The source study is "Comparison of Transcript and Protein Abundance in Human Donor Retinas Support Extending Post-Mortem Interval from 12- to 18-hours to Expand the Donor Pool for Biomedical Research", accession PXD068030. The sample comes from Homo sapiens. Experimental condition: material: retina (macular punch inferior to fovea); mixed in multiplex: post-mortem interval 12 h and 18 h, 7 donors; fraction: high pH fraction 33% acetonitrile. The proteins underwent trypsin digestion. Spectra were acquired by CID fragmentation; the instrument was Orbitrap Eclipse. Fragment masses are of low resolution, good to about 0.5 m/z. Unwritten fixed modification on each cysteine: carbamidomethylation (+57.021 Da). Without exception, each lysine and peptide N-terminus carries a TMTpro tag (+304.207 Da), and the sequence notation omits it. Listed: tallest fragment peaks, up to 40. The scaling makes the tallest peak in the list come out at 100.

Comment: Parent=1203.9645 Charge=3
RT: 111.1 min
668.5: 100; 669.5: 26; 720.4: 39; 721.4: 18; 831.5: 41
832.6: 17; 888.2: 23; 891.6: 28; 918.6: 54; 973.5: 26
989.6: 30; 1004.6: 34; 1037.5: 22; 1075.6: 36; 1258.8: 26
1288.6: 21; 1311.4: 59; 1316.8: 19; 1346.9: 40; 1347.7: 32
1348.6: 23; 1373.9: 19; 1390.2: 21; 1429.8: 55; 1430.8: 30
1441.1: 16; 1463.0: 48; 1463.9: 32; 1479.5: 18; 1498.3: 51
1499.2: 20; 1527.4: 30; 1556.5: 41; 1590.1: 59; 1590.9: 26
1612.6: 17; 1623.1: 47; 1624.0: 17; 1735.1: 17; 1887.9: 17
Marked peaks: y6 at 668.5, y7 +Y at 831.5, y8 +S at 918.6, y9 +A at 989.6, b4 at 720.4, b7 +PGV at 973.5, b10 +MVL at 1316.8, b11 +L at 1429.8, b15^2+ at 888.2, b16 +L at 1887.9, b23^2+ at 1311.4, b24^2+ +A at 1346.9, b25^2+ +S at 1390.2, b29^2+ at 1612.6, b26-18^2+ at 1463.0, y6 isotope at 669.5, b4 isotope at 721.4, y7 isotope at 832.6, b11 isotope at 1430.8
Candidate sequences:
- DSVNPGVMVLLGCGALSSTCGQLASYPLALVR [strong]
PTMs: only the fixed ones
Calculated monoisotopic mass: 3608.8689 Da
Error: +0.8 ppm
Matched intensity: 53%
Bond coverage: 11 of 31
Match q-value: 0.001
From protein: Mitochondrial adenyl nucleotide antiporter SLC25A24 (SLC25A24, Q6NUK1)
Location: 379-410